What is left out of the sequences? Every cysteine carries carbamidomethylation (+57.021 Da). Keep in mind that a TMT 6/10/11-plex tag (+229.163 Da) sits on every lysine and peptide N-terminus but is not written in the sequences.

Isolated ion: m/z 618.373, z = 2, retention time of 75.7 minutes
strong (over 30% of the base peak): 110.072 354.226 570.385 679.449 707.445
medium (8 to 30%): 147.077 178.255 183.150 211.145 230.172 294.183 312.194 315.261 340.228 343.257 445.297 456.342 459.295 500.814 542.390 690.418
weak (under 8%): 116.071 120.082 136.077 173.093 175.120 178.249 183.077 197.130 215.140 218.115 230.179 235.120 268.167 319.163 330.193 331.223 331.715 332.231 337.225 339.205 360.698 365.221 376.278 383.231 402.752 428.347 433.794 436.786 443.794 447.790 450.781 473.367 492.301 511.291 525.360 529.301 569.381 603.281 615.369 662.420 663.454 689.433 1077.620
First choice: LINHPLTAQ, 99%
Formula: C53[13C]4H95N14[15N]O15
Calculated monoisotopic mass: 1234.7237 Da
Intensity explained: 82%
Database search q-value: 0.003
Taxon: Desulfitobacterium hafniense
Observed mass: 1234.731 Da
Specificity: one end was not made by the enzyme
Residues whose order the peaks leave open: none
What each peak is:
m/z 110.072: immonium H
m/z 147.077: y_1
m/z 173.093: internal TA
m/z 183.150: internal PL-CO
m/z 197.130: internal LT-H2O
m/z 211.145: internal PL
m/z 215.140: internal LT
m/z 218.115: y_2
m/z 230.172: tag ion
m/z 235.120: internal HP
m/z 294.183: internal PLT-H2O
m/z 312.194: internal PLT
m/z 315.261: a_1
m/z 319.163: y_3
m/z 343.257: b_1
m/z 354.226: b_4²⁺
m/z 383.231: internal PLTA
m/z 402.752: b_5²⁺
m/z 428.347: a_2
m/z 450.781: b_6-NH3²⁺
m/z 456.342: b_2
m/z 459.295: b_6²⁺
m/z 500.814: b_7-H2O²⁺
m/z 511.291: y_5-H2O
m/z 529.301: y_5
m/z 542.390: a_3
m/z 570.385: b_3
m/z 679.449: a_4
m/z 689.433: b_4-H2O
m/z 690.418: b_4-NH3
m/z 707.445: b_4

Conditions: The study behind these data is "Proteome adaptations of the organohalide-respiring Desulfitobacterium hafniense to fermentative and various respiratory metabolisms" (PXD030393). The sample was obtained from Desulfitobacterium hafniense DCB-2. Conditions of this sample: strain: DCB-2; material: cells; extract: OFF-Gel peptide fraction; fraction: 09. The protease here was trypsin. Fragmentation was carried out by HCD, with Orbitrap Fusion Lumos as the instrument.